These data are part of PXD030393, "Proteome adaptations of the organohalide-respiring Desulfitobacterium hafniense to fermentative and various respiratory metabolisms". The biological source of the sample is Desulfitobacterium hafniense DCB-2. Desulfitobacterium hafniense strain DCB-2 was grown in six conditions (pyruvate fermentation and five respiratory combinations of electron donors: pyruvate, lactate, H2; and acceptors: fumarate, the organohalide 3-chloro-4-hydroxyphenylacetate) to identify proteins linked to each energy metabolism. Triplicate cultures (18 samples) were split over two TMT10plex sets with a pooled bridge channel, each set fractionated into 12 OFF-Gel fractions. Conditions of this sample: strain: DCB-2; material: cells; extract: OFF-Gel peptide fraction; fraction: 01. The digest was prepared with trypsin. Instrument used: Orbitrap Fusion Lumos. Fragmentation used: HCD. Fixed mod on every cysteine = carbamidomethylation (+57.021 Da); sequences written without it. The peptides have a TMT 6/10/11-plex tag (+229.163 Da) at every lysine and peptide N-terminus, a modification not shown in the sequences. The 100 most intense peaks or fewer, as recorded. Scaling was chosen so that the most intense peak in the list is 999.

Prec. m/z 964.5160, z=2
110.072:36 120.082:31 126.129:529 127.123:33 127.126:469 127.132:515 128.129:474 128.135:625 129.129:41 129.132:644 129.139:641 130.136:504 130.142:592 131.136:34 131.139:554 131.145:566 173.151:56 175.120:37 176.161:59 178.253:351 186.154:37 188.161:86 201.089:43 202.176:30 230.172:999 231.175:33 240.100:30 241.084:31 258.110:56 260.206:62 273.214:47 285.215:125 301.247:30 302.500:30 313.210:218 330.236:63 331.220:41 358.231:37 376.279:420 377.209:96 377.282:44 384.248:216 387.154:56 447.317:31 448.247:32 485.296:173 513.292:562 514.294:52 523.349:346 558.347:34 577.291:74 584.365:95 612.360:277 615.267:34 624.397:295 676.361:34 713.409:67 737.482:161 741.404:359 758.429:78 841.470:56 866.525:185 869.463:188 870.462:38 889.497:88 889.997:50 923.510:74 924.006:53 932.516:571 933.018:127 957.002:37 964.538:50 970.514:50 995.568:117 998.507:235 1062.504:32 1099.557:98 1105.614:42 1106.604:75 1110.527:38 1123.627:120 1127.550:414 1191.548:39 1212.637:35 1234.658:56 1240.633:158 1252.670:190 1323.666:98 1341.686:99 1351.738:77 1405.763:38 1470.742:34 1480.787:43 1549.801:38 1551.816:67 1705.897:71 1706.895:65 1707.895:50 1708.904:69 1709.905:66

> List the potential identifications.
M(+15.99)AEVEQEELTFK
Assignment confidence: 0.99
Could also be: nothing close

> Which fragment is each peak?
230.172 = whole tag, 129.132 = reporter, 129.139 = reporter, 128.135 = reporter, 130.142 = reporter, 932.516 = precursor-CH4SO++, 131.145 = reporter, 513.292 = b3-CH4SO, 131.139 = reporter, 126.129 = reporter, 127.132 = reporter, 130.136 = reporter, 128.129 = reporter, 127.126 = reporter, 376.279 = y1, 1127.550 = b8-CH4SO, 741.404 = b5-CH4SO, 523.349 = y2, 624.397 = y3, 612.360 = b4-CH4SO, 998.507 = b7-CH4SO, 384.248 = b2-CH4SO, 1252.670 = y8, 869.463 = b6-CH4SO, 866.525 = y5, 737.482 = y4, 1240.633 = b9-CH4SO, 933.018 = precursor-CH4SO++ isotope, 1123.627 = y7, 995.568 = y6, 1341.686 = b10-CH4SO, 377.209 = b1, 1351.738 = y9, 1106.604 = y7-NH3, 577.291 = b3, 1551.816 = y11, 387.154 = int(EQE), 1234.658 = y8-H2O, 514.294 = b3-CH4SO isotope, 377.282 = y1 isotope, 1480.787 = y10, 1105.614 = y7-H2O, 129.129 = reporter, 1191.548 = b8, 870.462 = b6-CH4SO isotope, 131.136 = reporter, 676.361 = b4, 127.123 = reporter, 231.175 = whole tag isotope, 1062.504 = b7, 448.247 = b2, 120.082 = Imm-F